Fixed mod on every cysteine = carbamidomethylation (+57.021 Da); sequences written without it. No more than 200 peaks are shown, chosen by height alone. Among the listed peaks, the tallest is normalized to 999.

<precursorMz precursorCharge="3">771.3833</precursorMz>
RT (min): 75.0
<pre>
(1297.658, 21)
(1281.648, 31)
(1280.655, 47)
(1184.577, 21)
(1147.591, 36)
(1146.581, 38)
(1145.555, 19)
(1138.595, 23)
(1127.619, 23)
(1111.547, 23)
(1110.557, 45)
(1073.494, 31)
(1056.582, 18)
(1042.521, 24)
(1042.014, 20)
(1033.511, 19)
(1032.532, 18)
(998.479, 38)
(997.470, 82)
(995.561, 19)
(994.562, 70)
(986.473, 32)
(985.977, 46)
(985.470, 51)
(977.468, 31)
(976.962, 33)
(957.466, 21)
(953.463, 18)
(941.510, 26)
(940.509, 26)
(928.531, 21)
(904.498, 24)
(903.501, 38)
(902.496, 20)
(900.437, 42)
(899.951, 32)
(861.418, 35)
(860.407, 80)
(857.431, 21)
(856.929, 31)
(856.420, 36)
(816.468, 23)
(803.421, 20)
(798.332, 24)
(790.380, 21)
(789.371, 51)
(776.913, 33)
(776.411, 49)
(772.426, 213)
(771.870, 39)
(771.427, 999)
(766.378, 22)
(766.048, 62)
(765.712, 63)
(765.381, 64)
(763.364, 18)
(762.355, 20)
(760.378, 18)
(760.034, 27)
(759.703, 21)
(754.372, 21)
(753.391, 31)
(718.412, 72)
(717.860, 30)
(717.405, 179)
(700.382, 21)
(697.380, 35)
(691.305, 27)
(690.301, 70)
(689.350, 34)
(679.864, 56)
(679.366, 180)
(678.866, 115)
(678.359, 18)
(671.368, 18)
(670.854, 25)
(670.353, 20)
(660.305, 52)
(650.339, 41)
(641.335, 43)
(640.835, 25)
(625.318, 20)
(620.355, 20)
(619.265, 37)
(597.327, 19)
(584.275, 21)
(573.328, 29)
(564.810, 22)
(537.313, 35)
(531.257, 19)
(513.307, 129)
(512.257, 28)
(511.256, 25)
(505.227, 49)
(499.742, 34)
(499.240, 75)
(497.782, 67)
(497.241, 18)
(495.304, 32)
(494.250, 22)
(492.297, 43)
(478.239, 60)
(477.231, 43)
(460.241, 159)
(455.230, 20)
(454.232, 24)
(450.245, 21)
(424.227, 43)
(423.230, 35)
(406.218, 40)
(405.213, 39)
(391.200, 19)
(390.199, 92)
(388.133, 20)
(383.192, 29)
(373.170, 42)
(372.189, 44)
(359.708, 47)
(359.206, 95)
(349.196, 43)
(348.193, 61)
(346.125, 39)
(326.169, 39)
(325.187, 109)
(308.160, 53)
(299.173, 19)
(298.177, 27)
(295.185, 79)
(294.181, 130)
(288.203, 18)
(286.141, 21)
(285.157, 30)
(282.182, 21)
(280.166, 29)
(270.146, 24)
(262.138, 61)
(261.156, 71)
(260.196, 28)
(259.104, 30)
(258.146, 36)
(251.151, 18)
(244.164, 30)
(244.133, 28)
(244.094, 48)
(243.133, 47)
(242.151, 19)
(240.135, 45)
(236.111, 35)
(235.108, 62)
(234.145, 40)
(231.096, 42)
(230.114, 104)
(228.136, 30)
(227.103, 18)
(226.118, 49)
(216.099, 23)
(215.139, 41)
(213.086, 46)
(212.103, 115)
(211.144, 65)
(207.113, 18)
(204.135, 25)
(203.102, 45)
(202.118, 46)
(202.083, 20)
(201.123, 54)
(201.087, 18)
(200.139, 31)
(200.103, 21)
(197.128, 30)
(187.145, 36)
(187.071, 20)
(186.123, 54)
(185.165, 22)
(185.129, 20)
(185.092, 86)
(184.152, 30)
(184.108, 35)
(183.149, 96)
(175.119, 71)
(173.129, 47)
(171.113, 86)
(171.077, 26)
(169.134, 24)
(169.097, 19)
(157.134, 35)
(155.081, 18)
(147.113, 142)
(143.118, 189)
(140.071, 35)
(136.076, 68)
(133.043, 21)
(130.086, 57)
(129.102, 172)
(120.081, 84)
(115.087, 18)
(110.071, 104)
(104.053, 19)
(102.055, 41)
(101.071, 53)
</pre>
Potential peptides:
  QTIGNSCGTIGLIHAVANN(+0.98)QDK (secure)
Modified residues: deamidation on N19; Error: +2.3 ppm; Share of listed intensity explained: 31%; Bonds covered: 17 of 21; Order taken from the database: Q1-T2, G4-N5, G8-T9, G11-L12
Ions assigned:
101.071 a_1
110.071 Imm-H
129.102 y_1-H2O
130.086 y_1-NH3
133.043 Imm-C(cam)
147.113 y_1
202.118 a_2
212.103 b_2-H2O
213.086 b_2-NH3
230.114 b_2
242.151 int. AVA
244.133 y_2-H2O
259.104 int. GNS
262.138 y_2
285.157 int. IGN
325.187 b_3-H2O
326.169 b_3-NH3
372.189 y_3-H2O
373.170 y_3-NH3
383.192 b_4-NH3
390.199 y_3
391.200 y_3 iso1
497.241 b_5-NH3
499.240 y_9++
499.742 y_9++ iso1
505.227 y_4
584.275 b_6-NH3
619.265 y_5
640.835 y_12++
690.301 y_6
691.305 y_6 iso1
697.380 y_13++
717.860 b_14-H2O++
753.391 b_15-H2O++
765.381 precursor-H2O+++
765.712 precursor-H2O+++ iso1
766.048 precursor-H2O+++ iso2
766.378 precursor-H2O+++ iso3
776.411 y_15++
776.913 y_15++ iso1
789.371 y_7
790.380 y_7 iso1
803.421 b_16-NH3++
856.420 y_16++
856.929 y_16++ iso1
857.431 y_16++ iso2
860.407 y_8
861.418 y_8 iso1
899.951 y_17++
953.463 b_19-NH3++
976.962 y_19-NH3++
977.468 y_19-NH3++ iso1
985.470 y_19++
985.977 y_19++ iso1
986.473 y_19++ iso2
997.470 y_9
998.479 y_9 iso1
1033.511 y_20-NH3++
1042.014 y_20++
1042.521 y_20++ iso1
1110.557 y_10
1184.577 b_12-H2O
1280.655 y_12
1281.648 y_12 iso1
1297.658 b_13-H2O

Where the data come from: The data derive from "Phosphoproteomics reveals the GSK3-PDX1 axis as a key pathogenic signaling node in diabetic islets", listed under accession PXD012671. The study's record names Homo sapiens and Mus musculus. The sample: material: pancreatic islets. Digest: trypsin. Mass spectrometer Q Exactive, fragmentation HCD.